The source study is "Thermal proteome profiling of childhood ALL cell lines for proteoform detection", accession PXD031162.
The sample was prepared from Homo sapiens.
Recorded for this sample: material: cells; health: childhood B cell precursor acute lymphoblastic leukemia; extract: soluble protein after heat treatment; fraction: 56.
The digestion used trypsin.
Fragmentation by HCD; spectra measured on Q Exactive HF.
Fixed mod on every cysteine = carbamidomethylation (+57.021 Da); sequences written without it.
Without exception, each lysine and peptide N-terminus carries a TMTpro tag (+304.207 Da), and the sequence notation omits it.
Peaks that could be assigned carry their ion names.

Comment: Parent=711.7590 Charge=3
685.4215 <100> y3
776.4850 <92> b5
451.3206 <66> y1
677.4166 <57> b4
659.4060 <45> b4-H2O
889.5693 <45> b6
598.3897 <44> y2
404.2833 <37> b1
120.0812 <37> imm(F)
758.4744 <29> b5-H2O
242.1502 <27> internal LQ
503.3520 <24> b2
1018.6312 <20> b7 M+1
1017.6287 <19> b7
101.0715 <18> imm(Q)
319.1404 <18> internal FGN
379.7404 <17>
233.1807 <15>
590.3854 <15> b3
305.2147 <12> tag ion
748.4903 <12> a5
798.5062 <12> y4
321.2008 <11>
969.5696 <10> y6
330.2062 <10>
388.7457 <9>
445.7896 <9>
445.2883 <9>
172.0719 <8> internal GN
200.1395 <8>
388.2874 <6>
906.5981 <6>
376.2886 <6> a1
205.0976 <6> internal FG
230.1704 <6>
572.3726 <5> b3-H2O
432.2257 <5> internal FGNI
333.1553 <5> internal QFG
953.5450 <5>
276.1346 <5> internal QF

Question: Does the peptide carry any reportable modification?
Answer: The answer is no.

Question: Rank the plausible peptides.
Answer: VVSSVLQFGNISFK
Reliability: secure

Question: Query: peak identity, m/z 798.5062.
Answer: The ion y4 gives the peak at m/z 798.5062; it corresponds to the last 4 residues (ISFK), charge 1+.

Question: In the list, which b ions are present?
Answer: b1, b2, b3, b4, b5, b6 and b7.

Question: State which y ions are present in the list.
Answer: y1, y2, y3, y4 and y6.